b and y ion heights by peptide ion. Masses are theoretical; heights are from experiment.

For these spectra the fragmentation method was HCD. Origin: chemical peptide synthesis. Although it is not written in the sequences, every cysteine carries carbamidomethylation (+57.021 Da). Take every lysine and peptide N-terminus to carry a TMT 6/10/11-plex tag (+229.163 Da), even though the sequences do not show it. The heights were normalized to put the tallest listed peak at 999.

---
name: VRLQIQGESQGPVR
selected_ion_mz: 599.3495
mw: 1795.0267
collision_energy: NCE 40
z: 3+
mz_array: [175.119,186.124,243.174,274.187,299.716,329.239,363.745,371.240,420.287,428.262,484.316,485.340,512.827,556.320,577.348,598.424]
intensity_array: [999,24,385,48,60,361,265,120,84,265,253,96,265,72,421,349]
annotation: ["y(1)","y(3)++","b(2)++","y(2)","b(3)++","b(1)","b(4)++","y(3)","b(5)++","y(4)","b(6)++","b(2)","b(7)++","y(5)","b(8)++","b(3)"]

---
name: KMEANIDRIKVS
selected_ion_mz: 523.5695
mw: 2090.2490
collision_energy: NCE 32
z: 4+
mz_array: [106.050,205.118,294.218,359.738,416.284,424.259,459.778,472.939,516.799,530.340,562.376,573.341,587.361,622.880,630.855,675.460,687.401,752.921]
intensity_array: [30,50,220,70,999,240,120,310,519,30,170,200,50,220,789,170,90,140]
annotation: ["y(1)","y(2)","b(1)++","b(2)++","y(5)++","b(3)++","b(4)++","b(8)+++","b(5)++","y(7)++","y(3)","b(6)++","y(8)++","y(9)++","b(7)++","y(4)","y(10)++","y(11)++"]

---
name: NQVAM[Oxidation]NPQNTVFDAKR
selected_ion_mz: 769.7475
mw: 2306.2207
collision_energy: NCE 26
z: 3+
mz_array: [175.119,266.692,302.211,344.213,359.724,433.258,472.272,482.793,533.316,571.340,590.338,603.414,642.377,654.367,702.893,718.441,759.915,789.413,833.433,865.509,868.951,903.456,918.485,964.578,982.515,1065.625,1067.062,1128.567,1179.668,1404.780,1704.821]
intensity_array: [140,20,999,110,30,40,150,50,60,200,50,60,140,10,390,40,110,90,50,130,130,220,60,50,50,50,80,20,70,30,60]
annotation: ["y(1)","y(2)++","y(3)++","b(1)","y(4)++","y(5)++","b(2)","y(6)++","y(7)++","b(3)","y(8)++","y(3)","b(4)","y(9)++","y(10)++","y(4)","y(11)++","b(5)","y(12)++","y(5)","y(13)++","b(6)","y(14)++","y(6)","y(15)++","y(7)","b(15)++","b(8)","y(8)","y(10)","b(13)"]

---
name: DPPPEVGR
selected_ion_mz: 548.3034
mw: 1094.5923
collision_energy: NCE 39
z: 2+
mz_array: [175.119,232.140,327.682,331.209,345.197,376.208,442.250,557.304,654.357,751.410,765.398,864.466,921.488]
intensity_array: [70,10,40,130,669,40,70,50,60,999,110,20,10]
annotation: ["y(1)","y(2)","y(6)++","y(3)","b(1)","y(7)++","b(2)","y(5)","y(6)","y(7)","b(5)","b(6)","b(7)"]

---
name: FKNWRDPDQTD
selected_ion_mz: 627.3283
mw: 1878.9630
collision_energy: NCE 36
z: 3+
mz_array: [134.045,235.092,367.752,377.239,424.773,517.813,575.231,595.864,653.377,759.417,823.446]
intensity_array: [375,708,208,208,333,333,375,333,999,708,208]
annotation: ["y(1)","y(2)","b(2)++","b(1)","b(3)++","b(4)++","y(5)","b(5)++","b(6)++","b(8)++","b(9)++"]